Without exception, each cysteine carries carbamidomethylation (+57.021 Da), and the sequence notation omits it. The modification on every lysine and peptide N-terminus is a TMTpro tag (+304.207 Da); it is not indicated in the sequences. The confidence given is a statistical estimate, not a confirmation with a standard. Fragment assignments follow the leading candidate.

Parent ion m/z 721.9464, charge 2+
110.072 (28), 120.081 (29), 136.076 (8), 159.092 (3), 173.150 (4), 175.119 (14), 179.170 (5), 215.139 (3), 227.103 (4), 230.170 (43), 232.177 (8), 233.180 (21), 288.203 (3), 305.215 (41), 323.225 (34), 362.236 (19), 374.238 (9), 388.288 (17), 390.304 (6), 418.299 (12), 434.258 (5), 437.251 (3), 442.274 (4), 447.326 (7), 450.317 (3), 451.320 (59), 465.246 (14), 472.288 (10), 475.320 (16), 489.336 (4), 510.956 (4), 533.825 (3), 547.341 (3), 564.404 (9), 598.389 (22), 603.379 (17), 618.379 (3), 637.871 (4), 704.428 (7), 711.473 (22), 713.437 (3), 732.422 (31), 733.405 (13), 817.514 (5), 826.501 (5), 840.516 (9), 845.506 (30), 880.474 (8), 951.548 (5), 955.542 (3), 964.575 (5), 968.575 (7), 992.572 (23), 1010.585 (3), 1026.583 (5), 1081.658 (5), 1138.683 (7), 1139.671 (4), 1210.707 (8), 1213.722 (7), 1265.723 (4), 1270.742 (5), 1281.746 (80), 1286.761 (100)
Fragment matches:
m/z 451.320: y1 +K
m/z 598.389: y2 +F
m/z 711.473: y3 +L
m/z 840.516: y4 +E
m/z 968.575: y5 +Q
m/z 1081.658: y6 +L
m/z 362.236: b1 +G
m/z 475.320: b2 +L
m/z 603.379: b3 +Q
m/z 732.422: b4 +E
m/z 845.506: b5 +L
m/z 992.572: b6 +F
m/z 951.548: y5-17
m/z 447.326: a2
m/z 704.428: a4
m/z 817.514: a5
m/z 964.575: a6
m/z 713.437: p-17(2+)
m/z 120.081: imm(F)
m/z 305.215: whole tag
Possible sequences:
#1 GLQELFK 99%
Modifications: only the fixed ones; Elemental formula: C55[13C]14H113N11[15N]4O17; Matched intensity: 40%; Bonds covered: 6 of 6; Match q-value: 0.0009; Stretches of unproven order: none

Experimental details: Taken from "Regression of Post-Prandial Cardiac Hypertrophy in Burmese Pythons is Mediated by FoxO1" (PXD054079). This one is from Python bivittatus. The sample: material: heart ventricle tissue; mixed: pooled feeding timepoints (TMT multiplex). Enzyme used for proteolysis: trypsin. Analysis was carried out on Q Exactive HF-X. Note that fragments of known charge are reported as if singly charged.